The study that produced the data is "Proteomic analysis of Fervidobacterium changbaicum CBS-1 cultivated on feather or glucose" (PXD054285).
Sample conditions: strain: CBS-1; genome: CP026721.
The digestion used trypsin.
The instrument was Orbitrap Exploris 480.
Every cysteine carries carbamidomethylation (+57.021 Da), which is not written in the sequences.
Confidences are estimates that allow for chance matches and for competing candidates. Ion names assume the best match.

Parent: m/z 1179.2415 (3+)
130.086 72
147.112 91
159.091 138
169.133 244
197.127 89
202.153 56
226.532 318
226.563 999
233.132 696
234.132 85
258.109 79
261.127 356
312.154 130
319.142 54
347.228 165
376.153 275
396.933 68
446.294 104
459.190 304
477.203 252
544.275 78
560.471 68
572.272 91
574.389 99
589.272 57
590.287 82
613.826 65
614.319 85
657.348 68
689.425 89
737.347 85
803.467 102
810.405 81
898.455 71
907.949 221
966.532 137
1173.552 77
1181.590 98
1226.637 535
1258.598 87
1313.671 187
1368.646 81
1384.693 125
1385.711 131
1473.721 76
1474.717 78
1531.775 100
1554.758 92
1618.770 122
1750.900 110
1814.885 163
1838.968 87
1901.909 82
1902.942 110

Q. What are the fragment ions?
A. 147.112 (y1) | 347.228 (y3) | 446.294 (y4) | 574.389 (y5) | 689.425 (y6) | 803.467 (y7) | 966.532 (y8) | 1226.637 (y10) | 613.826 (y10++) | 1313.671 (y11) | 657.348 (y11++) | 1384.693 (y12) | 1531.775 (y13) | 1618.770 (y14) | 1814.885 (y16) | 907.949 (y16++) | 1901.909 (y17) | 1473.721 (y26++) | 261.127 (b2) | 376.153 (b3) | 477.203 (b4) | 590.287 (b5) | 737.347 (b6) | 130.086 (y1-NH3) | 1750.900 (y16-CH4SO) | 197.127 (b2-CH4SO) | 312.154 (b3-CH4SO) | 459.190 (b4-H2O) | 572.272 (b5-H2O) | 233.132 (a2) | 1173.552 (prec-NH3+++) | 258.109 (EQ internal) | 319.142 (FNG internal) | 159.091 (imm W)

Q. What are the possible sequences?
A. M(+15.99)IDTLFNGLAVEQWSPVSM(+15.99)ASPYYNDKVTVK
Certainty: very strong, 99%